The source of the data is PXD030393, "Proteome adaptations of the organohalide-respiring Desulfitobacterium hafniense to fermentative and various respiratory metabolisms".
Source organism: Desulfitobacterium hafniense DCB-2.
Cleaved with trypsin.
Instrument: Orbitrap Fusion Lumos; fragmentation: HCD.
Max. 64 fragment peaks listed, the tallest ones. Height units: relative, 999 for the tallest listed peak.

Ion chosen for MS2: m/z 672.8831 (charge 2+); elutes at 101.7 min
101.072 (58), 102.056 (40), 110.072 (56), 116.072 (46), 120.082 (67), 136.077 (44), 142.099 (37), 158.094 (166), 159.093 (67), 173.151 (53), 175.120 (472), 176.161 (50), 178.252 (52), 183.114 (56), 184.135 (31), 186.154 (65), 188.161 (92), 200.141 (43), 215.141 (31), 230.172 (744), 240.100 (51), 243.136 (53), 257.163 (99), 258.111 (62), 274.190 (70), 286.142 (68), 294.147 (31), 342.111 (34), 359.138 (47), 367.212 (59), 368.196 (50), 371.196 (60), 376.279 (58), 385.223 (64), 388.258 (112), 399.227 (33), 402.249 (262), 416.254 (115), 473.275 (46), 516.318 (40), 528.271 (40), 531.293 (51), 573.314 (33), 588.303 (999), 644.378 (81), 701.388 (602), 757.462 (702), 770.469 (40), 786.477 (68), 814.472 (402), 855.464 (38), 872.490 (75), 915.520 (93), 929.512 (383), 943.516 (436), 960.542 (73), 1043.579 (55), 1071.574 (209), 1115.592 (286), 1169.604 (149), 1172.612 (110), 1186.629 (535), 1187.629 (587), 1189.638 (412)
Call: (tmt)-WGDILEQVR
Confidence in the match: 0.99
Other possibilities: none
Mods: a TMT 6/10/11-plex tag on the N-terminus; Error: +8.6 ppm; Matched intensity: 68%; Cleavages seen: 8 of 8; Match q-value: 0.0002; Observed mass: 1343.752 Da; Order taken from the database: none
Ion assignments:
101.072 58 imm(Q)
102.056 40 imm(E)
110.072 56 unknown
116.072 46 unknown
120.082 67 unknown
136.077 44 unknown
142.099 37 unknown
158.094 166 y1-NH3+
159.093 67 imm(W)
173.151 53 unknown
175.120 472 y1+
176.161 50 unknown
178.252 52 unknown
183.114 56 unknown
184.135 31 unknown
186.154 65 unknown
188.161 92 unknown
200.141 43 unknown
215.141 31 int. LE-CO
230.172 744 intact tag
240.100 51 int. EQ-H2O
243.136 53 int. LE
257.163 99 y2-NH3+
258.111 62 int. EQ
274.190 70 y2+
286.142 68 int. GDI
294.147 31 unknown
342.111 34 unknown
359.138 47 unknown
367.212 59 unknown
368.196 50 unknown
371.196 60 int. LEQ
376.279 58 unknown
385.223 64 y3-NH3+
388.258 112 a1+
399.227 33 int. GDIL
402.249 262 y3+
416.254 115 b1+
473.275 46 b2+
516.318 40 unknown
528.271 40 unknown
531.293 51 y4+
573.314 33 unknown
588.303 999 b3+
644.378 81 y5+
701.388 602 b4+
757.462 702 y6+
770.469 40 unknown
786.477 68 a5+
814.472 402 b5+
855.464 38 y7-NH3+
872.490 75 y7+
915.520 93 a6+
929.512 383 y8+
943.516 436 b6+
960.542 73 unknown
1043.579 55 a7+
1071.574 209 b7+
1115.592 286 unknown
1169.604 149 unknown
1172.612 110 unknown
1186.629 535 unknown
1187.629 587 unknown
1189.638 412 unknown